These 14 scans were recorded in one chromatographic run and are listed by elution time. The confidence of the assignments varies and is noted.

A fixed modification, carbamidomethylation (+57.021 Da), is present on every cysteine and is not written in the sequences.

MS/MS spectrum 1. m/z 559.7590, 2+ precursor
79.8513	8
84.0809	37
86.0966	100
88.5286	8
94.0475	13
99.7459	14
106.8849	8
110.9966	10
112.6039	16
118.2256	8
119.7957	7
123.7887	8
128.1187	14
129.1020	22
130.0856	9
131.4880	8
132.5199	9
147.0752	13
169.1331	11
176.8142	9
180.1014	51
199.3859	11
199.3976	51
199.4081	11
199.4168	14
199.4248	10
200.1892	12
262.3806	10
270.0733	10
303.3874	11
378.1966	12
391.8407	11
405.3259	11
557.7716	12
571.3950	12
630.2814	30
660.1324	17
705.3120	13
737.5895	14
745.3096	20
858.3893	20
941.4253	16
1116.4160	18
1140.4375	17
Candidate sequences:
1) IM[+15.9949]LDHDSSGK	90%
Error: -3.5 ppm | Cleavages seen: 4 of 9 | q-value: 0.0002
Peak labels: immonium K-NH3 (84.08), immonium L/I (86.10), y1-H2O+ (129.10), y1-NH3+ (130.09), y4+ (378.20), y6+ (630.28), y7+ (745.31), y8+ (858.39)

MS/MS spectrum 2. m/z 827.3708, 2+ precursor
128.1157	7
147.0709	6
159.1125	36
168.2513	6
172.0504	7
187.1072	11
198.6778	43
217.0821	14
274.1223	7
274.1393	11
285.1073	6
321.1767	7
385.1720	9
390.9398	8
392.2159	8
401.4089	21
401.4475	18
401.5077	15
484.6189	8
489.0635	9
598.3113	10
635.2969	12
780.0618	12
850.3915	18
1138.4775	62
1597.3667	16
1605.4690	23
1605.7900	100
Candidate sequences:
1) SVSEICQSQNEASSK	99%
Error: -2.5 ppm | Cleavages seen: 7 of 14 | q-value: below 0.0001
Peak labels: a2+ (159.11), b2+ (187.11), b3+ (274.14), y3+ (321.18), b4-H2O+ (385.17), y4+ (392.22), y6+ (635.30), y8+ (850.39), y10+ (1138.48)

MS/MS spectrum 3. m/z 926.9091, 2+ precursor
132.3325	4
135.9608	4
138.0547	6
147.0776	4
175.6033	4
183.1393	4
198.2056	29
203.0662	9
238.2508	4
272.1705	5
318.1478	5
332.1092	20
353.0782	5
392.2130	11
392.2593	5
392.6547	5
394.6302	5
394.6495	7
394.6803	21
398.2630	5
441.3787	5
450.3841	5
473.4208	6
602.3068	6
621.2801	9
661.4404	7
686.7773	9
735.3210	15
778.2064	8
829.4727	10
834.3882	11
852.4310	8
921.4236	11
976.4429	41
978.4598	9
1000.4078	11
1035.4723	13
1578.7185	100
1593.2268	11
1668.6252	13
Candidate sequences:
1) SDELTGNTNSVNNDASSK	90%
Error: -2.5 ppm | Cleavages seen: 8 of 17 | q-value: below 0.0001
Peak labels: b2+ (203.07), b3+ (332.11), y4+ (392.21), y6+ (621.28), y7+ (735.32), y8+ (834.39), y9+ (921.42), y10+ (1035.47)

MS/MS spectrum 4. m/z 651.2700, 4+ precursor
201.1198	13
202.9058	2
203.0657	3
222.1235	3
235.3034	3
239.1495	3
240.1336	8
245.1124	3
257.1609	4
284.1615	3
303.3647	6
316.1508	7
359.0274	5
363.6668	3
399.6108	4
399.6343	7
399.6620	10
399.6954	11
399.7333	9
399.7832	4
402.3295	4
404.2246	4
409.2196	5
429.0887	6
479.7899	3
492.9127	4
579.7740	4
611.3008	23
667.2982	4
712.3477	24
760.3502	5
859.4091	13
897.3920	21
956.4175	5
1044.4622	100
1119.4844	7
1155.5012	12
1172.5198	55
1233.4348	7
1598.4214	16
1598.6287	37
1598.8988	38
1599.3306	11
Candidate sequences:
1) LSDLNTDDDDHNNCNFTGNQHR	60%
Peak labels: b2+ (201.12), b3+ (316.15), y5+ (611.30), y6+ (712.35), y7+ (859.41), y8-NH3+ (956.42)
Further peaks fit a co-eluting peptide: KQFTEEEFSR (2+, m/z 650.81): b2+ (257.16), y3+ (409.22), y7+ (897.39), y8+ (1044.46), y9+ (1172.52)

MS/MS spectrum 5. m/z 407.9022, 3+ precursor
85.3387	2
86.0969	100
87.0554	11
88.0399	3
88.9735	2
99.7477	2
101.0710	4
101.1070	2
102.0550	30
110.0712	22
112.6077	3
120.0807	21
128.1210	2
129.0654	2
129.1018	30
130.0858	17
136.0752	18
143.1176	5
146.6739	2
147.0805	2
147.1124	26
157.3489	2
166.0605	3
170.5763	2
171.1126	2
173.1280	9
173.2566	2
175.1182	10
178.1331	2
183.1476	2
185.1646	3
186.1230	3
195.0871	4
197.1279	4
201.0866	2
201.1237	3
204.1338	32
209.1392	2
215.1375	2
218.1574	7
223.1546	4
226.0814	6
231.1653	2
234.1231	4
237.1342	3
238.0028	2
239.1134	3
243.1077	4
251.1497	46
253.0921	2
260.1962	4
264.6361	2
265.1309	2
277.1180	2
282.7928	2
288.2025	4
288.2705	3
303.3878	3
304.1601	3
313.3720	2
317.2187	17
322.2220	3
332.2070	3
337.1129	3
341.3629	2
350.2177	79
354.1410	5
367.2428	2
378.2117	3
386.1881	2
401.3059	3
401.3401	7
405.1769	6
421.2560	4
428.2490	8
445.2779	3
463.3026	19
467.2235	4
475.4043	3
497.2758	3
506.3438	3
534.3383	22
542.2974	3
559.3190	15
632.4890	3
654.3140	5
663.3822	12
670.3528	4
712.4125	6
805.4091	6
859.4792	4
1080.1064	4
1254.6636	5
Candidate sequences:
1) LHVIAENQLGK	99%
Error: -2.4 ppm | Cleavages seen: 9 of 10 | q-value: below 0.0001
Peak labels: immonium L/I (86.10), immonium N (87.06), immonium Q (101.07), immonium K (101.11), immonium E (102.06), immonium H (110.07), y1-H2O+ (129.10), y1-NH3+ (130.09), internal LG-CO (143.12), y1+ (147.11), internal LG (171.11), y2-H2O+ (186.12), internal AE (201.09), y2+ (204.13), internal HV-CO (209.14), a2+ (223.15), internal HV (237.13), internal NQ (243.11), b2+ (251.15), y3+ (317.22), a3+ (322.22), b3-H2O+ (332.21), b3+ (350.22), internal HVIA (421.26), y4-NH3+ (428.25), y4+ (445.28), b4+ (463.30), a5+ (506.34), b5+ (534.34), y5-NH3+ (542.30), y5+ (559.32), b6+ (663.38), y6-H2O+ (670.35)

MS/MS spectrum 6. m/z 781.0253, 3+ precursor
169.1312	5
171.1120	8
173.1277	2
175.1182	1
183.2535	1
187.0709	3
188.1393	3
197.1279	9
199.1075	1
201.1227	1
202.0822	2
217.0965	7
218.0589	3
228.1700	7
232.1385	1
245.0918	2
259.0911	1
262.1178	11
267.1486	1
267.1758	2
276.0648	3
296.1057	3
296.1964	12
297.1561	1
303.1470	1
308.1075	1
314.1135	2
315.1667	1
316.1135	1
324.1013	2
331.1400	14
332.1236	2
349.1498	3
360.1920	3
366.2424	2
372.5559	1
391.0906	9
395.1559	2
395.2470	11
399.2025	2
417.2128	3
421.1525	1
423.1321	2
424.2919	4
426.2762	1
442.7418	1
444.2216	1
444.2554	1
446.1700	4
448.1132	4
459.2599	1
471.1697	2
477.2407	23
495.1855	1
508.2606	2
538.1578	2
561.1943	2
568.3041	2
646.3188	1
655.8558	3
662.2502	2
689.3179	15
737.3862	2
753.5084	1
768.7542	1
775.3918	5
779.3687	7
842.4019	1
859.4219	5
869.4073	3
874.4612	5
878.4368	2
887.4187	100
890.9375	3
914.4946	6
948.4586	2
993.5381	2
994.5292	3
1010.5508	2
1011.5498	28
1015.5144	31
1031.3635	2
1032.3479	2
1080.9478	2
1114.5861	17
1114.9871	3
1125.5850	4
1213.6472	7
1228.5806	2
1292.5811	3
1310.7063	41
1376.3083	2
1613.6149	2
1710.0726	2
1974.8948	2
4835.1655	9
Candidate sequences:
1) LGCDDFCYPVVKPTPDSGASR	99%
Error: +1.1 ppm | Cleavages seen: 13 of 20 | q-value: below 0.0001
Peak labels: internal PV-CO (169.13), b2+ (171.11), y1+ (175.12), internal PV (197.13), internal PT (199.11), internal GC (218.06), internal VK (228.17), internal CD (276.06), internal CY-CO (296.11), internal PVV (296.20), a3+ (303.15), internal FC (308.11), internal CY (324.10), b3+ (331.14), internal YPV (360.19), internal CDD (391.09), internal CYP (421.15), internal DFC (423.13), internal PVVK (424.29), b4+ (446.17), internal GCDD (448.11), internal YPVV (459.26), internal FCY (471.17), y5+ (477.24), y10++ (508.26), internal CDDF (538.16), b5+ (561.19), y13++ (655.86), y7+ (689.32), y14++ (737.39), y9-H2O+ (869.41), y9+ (887.42), y16++ (890.94), y17++ (948.46), y10+ (1015.51), b8+ (1031.36), y11+ (1114.59), y12+ (1213.65), y13+ (1310.71)

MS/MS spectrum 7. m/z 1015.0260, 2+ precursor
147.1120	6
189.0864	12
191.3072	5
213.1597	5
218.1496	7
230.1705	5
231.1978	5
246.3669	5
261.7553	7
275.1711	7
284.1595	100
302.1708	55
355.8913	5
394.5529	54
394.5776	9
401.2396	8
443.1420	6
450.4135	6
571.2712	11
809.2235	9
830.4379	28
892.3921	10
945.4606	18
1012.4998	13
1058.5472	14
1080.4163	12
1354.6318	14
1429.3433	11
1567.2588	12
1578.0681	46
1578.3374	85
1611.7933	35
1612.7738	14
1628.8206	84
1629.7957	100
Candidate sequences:
1) TSLVPTDEKIDNVLNDGAK	99%
Error: -0.0 ppm | Cleavages seen: 9 of 18 | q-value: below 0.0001
Peak labels: y1+ (147.11), b2+ (189.09), internal LV (213.16), y2+ (218.15), y3+ (275.17), b3-H2O+ (284.16), b3+ (302.17), b4+ (401.24), internal PTDEK (571.27), y8+ (830.44), y9+ (945.46), y10+ (1058.55), y15-NH3+ (1611.79), y15+ (1628.82)

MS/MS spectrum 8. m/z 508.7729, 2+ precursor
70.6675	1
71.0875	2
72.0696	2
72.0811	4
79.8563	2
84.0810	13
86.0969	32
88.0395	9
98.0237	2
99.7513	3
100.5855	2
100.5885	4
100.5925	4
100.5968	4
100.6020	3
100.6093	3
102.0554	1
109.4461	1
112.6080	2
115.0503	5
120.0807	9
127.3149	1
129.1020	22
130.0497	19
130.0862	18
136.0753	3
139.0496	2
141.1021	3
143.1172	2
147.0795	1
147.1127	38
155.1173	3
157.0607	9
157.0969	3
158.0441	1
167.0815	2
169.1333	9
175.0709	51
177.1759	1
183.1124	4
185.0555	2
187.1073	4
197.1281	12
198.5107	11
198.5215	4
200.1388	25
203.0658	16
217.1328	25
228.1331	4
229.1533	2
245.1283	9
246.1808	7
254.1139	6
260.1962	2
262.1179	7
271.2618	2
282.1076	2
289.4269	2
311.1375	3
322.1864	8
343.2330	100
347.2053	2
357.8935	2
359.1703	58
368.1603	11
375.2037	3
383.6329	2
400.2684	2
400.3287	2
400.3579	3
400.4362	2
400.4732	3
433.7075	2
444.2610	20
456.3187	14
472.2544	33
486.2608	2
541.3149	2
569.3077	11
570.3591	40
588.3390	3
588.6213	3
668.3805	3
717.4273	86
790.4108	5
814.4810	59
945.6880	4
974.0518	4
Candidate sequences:
1) DSPFNIPVK	99%
Error: -2.6 ppm | Cleavages seen: 7 of 8 | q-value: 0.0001
Peak labels: immonium V (72.08), immonium K-NH3 (84.08), immonium L/I (86.10), a1+ (88.04), immonium F (120.08), y1-H2O+ (129.10), y1-NH3+ (130.09), y1+ (147.11), internal PV-CO (169.13), a2+ (175.07), b2-H2O+ (185.06), internal PV (197.13), internal NI-CO (200.14), b2+ (203.07), internal PF-CO (217.13), internal NI (228.13), y2-NH3+ (229.15), internal PF (245.13), y2+ (246.18), internal FN (262.12), b3-H2O+ (282.11), y3+ (343.23), internal PFN (359.17), internal FNI (375.20), y4+ (456.32), internal PFNI (472.25), internal PFNIP (569.31), y5+ (570.36), y6+ (717.43), y7+ (814.48)

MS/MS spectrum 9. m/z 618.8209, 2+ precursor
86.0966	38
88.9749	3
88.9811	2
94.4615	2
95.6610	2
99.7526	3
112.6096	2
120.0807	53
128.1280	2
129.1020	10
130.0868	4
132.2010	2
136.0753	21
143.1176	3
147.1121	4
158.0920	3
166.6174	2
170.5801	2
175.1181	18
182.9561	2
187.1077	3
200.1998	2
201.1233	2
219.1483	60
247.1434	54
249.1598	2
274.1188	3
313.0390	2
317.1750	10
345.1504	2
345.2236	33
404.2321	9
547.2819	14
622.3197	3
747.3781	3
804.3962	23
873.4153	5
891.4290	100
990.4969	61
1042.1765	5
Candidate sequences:
1) VFVSWASDGLR	99%
Error: -2.1 ppm | Cleavages seen: 6 of 10 | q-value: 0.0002
Peak labels: immonium L/I (86.10), immonium F (120.08), y1-NH3+ (158.09), y1+ (175.12), internal VS (187.11), a2+ (219.15), b2+ (247.14), internal SW (274.12), y3+ (345.22), y5+ (547.28), y7+ (804.40), y8-H2O+ (873.42), y8+ (891.43), y9+ (990.50)

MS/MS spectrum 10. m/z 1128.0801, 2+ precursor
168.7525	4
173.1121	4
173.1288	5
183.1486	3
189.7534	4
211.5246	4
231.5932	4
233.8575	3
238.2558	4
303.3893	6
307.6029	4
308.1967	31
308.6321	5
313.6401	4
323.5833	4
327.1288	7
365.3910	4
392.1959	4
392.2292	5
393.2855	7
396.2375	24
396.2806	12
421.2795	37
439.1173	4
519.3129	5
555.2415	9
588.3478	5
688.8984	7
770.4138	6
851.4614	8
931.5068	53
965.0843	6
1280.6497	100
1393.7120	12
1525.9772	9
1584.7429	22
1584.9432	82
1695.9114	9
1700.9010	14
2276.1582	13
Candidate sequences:
1) [-17.0265]-QQSIDPPIIPHDPDVTSVSVK	90%
Error: -1.1 ppm | Cleavages seen: 6 of 20 | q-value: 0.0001
Peak labels: internal PPI (308.20), b3+ (327.13), internal PPII (421.28), y5+ (519.31), b5+ (555.24), y9+ (931.51), y12+ (1280.65), y13+ (1393.71), y16+ (1700.90)

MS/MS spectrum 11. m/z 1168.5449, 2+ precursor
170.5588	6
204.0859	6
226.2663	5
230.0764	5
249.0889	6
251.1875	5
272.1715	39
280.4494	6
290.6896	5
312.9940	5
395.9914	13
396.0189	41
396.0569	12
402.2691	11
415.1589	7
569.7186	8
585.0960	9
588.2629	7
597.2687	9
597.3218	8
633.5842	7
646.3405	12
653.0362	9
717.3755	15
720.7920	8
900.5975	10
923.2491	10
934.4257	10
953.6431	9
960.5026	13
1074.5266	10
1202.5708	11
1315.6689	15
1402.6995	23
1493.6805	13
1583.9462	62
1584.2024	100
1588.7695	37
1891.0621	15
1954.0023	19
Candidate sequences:
1) LNDNAGYDASLQDELAEDAIAK	90%
Error: -2.7 ppm | Cleavages seen: 7 of 21 | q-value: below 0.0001
Peak labels: y4+ (402.27), internal NDNA (415.16), y6+ (646.34), y7+ (717.38), y10+ (1074.53), y12+ (1315.67), y13+ (1402.70), y15+ (1588.77)

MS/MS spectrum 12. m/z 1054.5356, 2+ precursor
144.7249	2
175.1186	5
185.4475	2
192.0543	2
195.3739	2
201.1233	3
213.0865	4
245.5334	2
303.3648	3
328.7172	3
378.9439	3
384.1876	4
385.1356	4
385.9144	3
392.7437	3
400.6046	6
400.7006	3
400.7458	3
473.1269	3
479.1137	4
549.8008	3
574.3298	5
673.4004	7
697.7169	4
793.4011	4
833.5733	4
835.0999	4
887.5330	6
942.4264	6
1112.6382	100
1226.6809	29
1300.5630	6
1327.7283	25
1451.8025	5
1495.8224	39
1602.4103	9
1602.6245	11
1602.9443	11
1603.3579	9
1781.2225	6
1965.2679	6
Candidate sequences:
1) DLDGPDPATNPQTLVNTAIR	90%
Error: +1.0 ppm | Cleavages seen: 8 of 19 | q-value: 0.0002
Peak labels: y1+ (175.12), a2+ (201.12), internal PD (213.09), internal PATN (384.19), internal DGPD (385.14), y5+ (574.33), y6+ (673.40), y8+ (887.53), y10+ (1112.64), y11+ (1226.68), y12+ (1327.73), y14+ (1495.82)

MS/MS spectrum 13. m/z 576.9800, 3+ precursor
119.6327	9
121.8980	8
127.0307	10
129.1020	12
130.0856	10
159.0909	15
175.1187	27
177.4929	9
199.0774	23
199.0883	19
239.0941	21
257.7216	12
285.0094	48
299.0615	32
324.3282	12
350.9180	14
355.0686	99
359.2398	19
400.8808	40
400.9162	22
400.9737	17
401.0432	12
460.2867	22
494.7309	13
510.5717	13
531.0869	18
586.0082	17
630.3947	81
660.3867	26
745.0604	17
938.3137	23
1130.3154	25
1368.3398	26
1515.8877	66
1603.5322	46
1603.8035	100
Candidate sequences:
1) LQTAWEELQGLTALR	90%
Error: -1.4 ppm | Cleavages seen: 4 of 14 | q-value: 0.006
Peak labels: immonium W (159.09), y1+ (175.12), y3+ (359.24), y4+ (460.29), y6+ (630.39)

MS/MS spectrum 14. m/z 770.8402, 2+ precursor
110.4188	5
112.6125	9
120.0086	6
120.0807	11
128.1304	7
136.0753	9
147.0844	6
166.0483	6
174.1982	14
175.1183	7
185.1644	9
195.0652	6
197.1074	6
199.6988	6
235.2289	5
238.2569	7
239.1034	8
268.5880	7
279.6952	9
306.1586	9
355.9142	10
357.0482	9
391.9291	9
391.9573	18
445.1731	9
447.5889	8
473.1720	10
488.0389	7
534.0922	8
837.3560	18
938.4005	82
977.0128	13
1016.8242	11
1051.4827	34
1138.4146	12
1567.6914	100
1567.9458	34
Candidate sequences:
1) CDTIITTWDEMR	90%
Error: -2.5 ppm | Cleavages seen: 5 of 11 | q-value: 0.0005
Peak labels: y1+ (175.12), y2+ (306.16), y6+ (837.36), y7+ (938.40), y8+ (1051.48)

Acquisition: The origin of the sample is Schistosoma mansoni. Conditions of this sample: material: esophageal fragment of adult worm; time: adult, 45 days after mouse infection. The peptides come from proteins digested with trypsin. The spectra were recorded on Q Exactive HF.